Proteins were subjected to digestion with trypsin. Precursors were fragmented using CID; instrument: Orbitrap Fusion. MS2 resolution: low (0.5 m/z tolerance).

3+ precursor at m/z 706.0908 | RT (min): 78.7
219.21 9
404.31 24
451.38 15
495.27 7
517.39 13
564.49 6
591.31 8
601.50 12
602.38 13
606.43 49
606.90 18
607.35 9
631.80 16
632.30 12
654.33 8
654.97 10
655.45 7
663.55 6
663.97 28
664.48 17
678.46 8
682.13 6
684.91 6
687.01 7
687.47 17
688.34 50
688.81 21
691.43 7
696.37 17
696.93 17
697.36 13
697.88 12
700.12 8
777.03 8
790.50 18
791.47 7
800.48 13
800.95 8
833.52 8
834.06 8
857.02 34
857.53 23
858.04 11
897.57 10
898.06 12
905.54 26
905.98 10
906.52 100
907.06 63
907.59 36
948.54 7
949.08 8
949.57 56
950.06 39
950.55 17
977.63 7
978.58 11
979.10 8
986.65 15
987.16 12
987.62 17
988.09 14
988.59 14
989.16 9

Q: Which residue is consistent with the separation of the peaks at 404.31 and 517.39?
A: The step is 113.08; leucine or isoleucine (L/I) has residue mass 113.08 and matches it.

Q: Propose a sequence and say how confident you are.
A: {"[iTRAQ8plex]-VLSADDK[iTRAQ8plex]TNIK[iTRAQ8plex]": "secure, 99%"}

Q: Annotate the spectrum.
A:
404.31 b1
451.38 y1
517.39 b2
564.49 y2
606.43 y5++
663.97 y6++
678.46 y3
777.03 b9++
790.50 b5
791.47 b5 M+1
800.48 y9++
833.52 b10++
857.02 y10++
905.54 b6

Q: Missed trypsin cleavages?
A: 1: after K7.

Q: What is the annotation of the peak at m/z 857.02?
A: m/z 857.02 = y10++; the last 10 residues (LSADDKTNIK), charge 2+.